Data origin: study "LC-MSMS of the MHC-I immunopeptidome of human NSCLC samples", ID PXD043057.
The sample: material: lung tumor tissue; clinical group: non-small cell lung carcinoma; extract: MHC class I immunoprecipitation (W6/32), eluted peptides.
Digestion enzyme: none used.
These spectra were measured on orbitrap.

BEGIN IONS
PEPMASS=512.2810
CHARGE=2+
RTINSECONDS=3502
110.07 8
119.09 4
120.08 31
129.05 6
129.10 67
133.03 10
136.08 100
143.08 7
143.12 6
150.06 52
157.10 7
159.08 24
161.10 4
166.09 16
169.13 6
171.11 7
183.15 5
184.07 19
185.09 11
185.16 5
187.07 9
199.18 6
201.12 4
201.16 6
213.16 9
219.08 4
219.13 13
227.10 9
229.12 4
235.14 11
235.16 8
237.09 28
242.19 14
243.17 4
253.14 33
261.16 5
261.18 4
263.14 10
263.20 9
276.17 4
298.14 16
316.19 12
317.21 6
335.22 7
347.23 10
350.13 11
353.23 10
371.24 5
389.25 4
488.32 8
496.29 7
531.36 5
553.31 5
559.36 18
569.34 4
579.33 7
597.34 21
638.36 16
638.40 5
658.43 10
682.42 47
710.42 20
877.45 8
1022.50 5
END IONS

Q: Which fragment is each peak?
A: 120.08 = imm F, 150.06 = y1, 219.08 = y2-H2O, 237.09 = y2, 276.17 = b2, 371.24 = b3-H2O, 389.25 = b3, 488.32 = b4, 531.36 = a5, 559.36 = b5, 658.43 = b6, 877.45 = y8-H2O

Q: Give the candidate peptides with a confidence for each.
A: KFLVAVESM (confidence 99%)

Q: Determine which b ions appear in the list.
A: b2, b3, b4, b5 and b6.

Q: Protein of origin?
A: Ribosome quality control complex subunit TCF25 (TCF25, Q9BQ70), residues 262 to 270.